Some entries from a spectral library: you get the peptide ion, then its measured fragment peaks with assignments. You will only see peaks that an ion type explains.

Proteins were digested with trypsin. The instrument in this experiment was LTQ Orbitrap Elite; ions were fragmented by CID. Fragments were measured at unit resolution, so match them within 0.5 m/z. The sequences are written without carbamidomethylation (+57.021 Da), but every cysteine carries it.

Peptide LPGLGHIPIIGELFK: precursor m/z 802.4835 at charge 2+
1458.0/47 b14
1393.9/34 y13
1337.0/28 y12
1310.9/92 b13
1292.8/24 b13-18
1223.8/135 y11
1197.8/83 b12
1166.7/90 y10
1029.7/186 y9
917.5/52 y8+i
916.6/999 y8
746.0/498 y14(2+)
729.6/24 b14(2+)
706.4/85 y6
697.6/309 y13(2+)
688.4/436 b7
670.5/92 b7-18
669.1/54 y12(2+)
599.4/85 b12(2+)
593.5/102 y5
583.9/24 y10(2+)
575.4/232 b6
547.5/42 a6
515.4/29 y9(2+)
421.3/41 b5-17
407.2/71 y3
353.2/24 a4
294.2/36 y2
Match confidence: 99%

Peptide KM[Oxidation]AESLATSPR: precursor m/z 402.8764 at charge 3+
747.4/101 b7
676.4/619 b6
563.2/999 b5
545.3/433 b5-18
531.3/431 y5
476.2/190 b4
460.3/839 y4
459.2/184 b4-17 or b9-18(2+)
415.8/100 b8-18(2+)
374.2/791 b7(2+)
365.2/147 b7-18(2+)
359.2/397 y3
357.3/130 y7-18(2+)
338.7/239 b6(2+)
329.7/312 b6-18(2+)
313.8/420 y6-18(2+)
272.3/391 y2
266.2/130 y5(2+)
257.2/654 y5-18(2+)
248.2/132 a2
175.2/101 y1
Match confidence: 99%

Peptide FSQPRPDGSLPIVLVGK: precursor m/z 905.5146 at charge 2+
1607.0/230 b15
1395.8/397 b13+i
1394.9/388 b13
1296.8/208 b12+i
1295.8/248 b12
1194.9/145 y12
1086.7/618 b10+i
1085.6/870 b10
1067.7/151 b10-18
1057.6/176 a10
983.7/293 y10+i
982.6/485 y10
829.4/492 b7+i
828.4/999 b7
754.7/385 b14(2+)
725.6/227 y7
724.7/229 y14(2+)
698.2/861 b13(2+)
648.6/518 b12(2+)
591.8/240 b11(2+)
416.3/266 y4
303.2/149 y3
Match confidence: 99%